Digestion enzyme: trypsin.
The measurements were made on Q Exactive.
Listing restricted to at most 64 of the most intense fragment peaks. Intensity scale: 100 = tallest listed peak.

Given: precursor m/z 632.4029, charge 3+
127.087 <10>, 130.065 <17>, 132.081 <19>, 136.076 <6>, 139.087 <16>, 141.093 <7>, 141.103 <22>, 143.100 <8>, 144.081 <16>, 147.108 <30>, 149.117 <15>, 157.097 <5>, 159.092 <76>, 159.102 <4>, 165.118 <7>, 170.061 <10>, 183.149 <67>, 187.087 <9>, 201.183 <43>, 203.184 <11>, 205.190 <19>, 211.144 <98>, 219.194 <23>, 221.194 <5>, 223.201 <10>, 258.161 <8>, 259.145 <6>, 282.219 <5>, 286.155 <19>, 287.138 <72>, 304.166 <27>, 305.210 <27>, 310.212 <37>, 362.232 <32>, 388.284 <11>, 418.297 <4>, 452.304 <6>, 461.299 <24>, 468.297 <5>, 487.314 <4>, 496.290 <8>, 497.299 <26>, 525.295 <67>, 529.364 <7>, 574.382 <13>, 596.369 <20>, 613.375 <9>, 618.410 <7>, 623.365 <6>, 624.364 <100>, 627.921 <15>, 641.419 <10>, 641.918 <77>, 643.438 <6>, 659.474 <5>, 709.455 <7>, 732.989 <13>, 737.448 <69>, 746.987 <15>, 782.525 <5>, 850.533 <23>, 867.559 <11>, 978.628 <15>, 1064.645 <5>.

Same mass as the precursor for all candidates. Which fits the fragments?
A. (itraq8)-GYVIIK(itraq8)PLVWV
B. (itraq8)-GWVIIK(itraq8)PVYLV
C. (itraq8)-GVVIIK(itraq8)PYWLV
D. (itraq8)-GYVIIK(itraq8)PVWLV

The answer is A.

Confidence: confident, 99%
Assigned peaks: 136.076 [Imm-Y] | 159.092 [Imm-W] | 183.149 [internal PL-CO] | 211.144 [internal PL] | 286.155 [y2-H2O] | 304.166 [y2] | 305.210 [tag ion] | 310.212 [internal PLV] | 362.232 [b1] | 496.290 [internal PLVW] | 497.299 [a2] | 525.295 [b2] | 596.369 [a3] | 613.375 [y5] | 624.364 [b3] | 641.918 [b6^2+] | 643.438 [internal IK(itraq8)P] | 659.474 [internal IIK(itraq8)] | 709.455 [a4] | 737.448 [b4] | 746.987 [b8^2+] | 850.533 [b5]